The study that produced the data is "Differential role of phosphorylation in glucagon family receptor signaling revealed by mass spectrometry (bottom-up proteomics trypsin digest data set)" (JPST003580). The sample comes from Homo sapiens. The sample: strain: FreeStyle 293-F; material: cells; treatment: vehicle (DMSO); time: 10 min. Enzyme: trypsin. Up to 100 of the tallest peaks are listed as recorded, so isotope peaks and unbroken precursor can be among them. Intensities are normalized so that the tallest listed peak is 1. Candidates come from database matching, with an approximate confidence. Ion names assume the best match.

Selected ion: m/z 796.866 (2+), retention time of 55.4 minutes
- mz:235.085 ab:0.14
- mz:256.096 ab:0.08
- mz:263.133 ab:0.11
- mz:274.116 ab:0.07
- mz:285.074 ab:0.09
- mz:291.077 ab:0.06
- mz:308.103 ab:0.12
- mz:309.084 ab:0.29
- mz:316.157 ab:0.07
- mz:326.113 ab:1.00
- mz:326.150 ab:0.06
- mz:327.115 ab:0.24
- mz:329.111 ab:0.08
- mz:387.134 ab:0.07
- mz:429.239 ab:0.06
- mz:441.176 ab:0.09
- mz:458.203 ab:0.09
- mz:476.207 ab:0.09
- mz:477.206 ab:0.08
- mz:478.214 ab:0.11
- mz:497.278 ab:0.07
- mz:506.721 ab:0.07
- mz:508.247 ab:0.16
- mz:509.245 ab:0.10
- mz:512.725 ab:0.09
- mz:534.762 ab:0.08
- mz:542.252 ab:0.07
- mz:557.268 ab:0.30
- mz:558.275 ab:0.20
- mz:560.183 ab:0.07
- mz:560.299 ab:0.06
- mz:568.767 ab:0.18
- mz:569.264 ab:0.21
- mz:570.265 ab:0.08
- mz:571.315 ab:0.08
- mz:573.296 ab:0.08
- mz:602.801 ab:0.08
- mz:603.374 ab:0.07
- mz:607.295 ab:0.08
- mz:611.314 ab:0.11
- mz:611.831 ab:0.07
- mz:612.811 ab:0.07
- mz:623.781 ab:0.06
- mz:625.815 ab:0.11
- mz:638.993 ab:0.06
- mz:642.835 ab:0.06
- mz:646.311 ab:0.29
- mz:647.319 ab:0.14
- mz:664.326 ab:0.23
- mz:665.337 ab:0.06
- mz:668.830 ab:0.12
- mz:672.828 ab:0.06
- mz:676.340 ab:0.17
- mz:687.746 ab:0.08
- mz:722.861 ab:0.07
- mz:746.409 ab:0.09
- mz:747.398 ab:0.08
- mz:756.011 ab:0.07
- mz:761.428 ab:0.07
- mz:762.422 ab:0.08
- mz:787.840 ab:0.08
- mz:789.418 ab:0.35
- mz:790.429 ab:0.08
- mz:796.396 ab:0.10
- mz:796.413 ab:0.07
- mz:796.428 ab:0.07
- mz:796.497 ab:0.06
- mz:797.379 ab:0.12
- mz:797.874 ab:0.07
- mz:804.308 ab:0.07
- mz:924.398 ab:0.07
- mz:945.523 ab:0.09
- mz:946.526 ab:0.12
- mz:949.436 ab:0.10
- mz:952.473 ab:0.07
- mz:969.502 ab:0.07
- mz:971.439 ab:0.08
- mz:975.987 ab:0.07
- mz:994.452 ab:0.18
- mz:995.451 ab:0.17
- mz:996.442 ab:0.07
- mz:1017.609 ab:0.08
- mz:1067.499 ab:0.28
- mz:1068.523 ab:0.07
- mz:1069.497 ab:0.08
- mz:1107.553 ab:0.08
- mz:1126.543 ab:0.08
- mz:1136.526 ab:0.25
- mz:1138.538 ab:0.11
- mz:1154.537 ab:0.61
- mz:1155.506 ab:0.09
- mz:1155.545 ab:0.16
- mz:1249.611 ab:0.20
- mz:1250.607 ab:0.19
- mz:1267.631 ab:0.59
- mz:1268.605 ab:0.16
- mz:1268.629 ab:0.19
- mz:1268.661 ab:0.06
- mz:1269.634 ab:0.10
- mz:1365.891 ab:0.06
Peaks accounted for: 326.11 = y2+, 1154.54 = b10+, 1267.63 = b11+, 789.42 = b7+, 1067.50 = b9+, 1136.53 = b10-H2O+, 327.12 = y2+ iso1, 569.26 = b10-NH3++, 1249.61 = b11-H2O+, 1250.61 = b11-H2O+ iso1, 1268.63 = b11+ iso1, 568.77 = b10-H2O++, 676.34 = b6+, 508.25 = b4+, 1155.55 = b10+ iso1, 308.10 = y2-H2O+, 625.82 = b11-NH3++, 1269.63 = b11+ iso2, 509.25 = b4+ iso1, 1126.54 = a10+, 761.43 = a7+, 952.47 = b8+, 804.31 = y6+
Proposed peptide: IQEHPAIYDSIC[+57.0215]F
Match probability: 99%
Alternative assignments: n/a
Modifications: carbamidomethylation on C12
Chemical formula: C72H105N17O22S
Theoretical neutral mass: 1591.7341 Da
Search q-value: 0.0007
Source protein: Protein SAAL1 (SAAL1, Q96ER3)
Protein's organism: Homo sapiens
Neutral mass: 1591.717 Da
Specificity: one end was not made by the enzyme